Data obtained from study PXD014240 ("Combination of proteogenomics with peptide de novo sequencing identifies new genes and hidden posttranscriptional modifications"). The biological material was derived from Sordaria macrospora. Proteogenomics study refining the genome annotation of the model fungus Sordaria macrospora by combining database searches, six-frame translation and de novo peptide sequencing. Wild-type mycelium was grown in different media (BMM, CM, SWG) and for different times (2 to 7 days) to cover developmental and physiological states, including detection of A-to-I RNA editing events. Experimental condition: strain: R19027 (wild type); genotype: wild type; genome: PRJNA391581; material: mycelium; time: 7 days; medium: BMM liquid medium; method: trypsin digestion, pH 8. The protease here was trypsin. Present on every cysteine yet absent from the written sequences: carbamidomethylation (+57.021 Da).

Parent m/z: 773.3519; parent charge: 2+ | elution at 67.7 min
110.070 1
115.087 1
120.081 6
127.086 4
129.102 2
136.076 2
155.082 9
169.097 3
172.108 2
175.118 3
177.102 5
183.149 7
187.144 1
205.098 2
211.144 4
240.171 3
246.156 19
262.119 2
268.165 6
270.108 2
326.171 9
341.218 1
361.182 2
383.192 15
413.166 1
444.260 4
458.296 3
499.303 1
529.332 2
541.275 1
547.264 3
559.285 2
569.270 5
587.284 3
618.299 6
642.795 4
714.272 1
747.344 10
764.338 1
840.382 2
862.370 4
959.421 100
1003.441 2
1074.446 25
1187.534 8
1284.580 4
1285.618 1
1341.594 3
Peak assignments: y1 +R at 175.118, y2 +A at 246.156, y3 +D at 361.182, y4 +W at 547.264, y5 +A at 618.299, y6 +E at 747.344, y7 +D at 862.370, y8 +P at 959.421, y9 +D at 1074.446, y10 +L at 1187.534, y11 +P at 1284.580, y11^2 at 642.795, y12 +G at 1341.594, b2 +GF at 205.098, b3 +G at 262.119, b6 +PLD at 587.284, b6-18 at 569.270, a2 at 177.102, a6 at 559.285, parent-18^2 at 764.338, internal-GP-28 at 127.086, internal-GP at 155.082, internal-PL-28 at 183.149, internal-PL at 211.144, internal-GPL at 268.165, internal-PLD at 326.171, internal-GPLD at 383.192, internal-PDEA at 413.166, internal-PDEAWD at 714.272, F immonium at 120.081
Assignment: GFGPLDPDEAWDAR, 0.99
Modifications: none
Monoisotopic mass: 1544.6896 Da
Error: -0.2 ppm
Share of listed intensity explained: 89%
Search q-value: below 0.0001
Protein: Acid phosphatase-like protein (SMACR_00998, A0A8S8ZP76)
Position in protein: 100-113
Taxon: Sordaria macrospora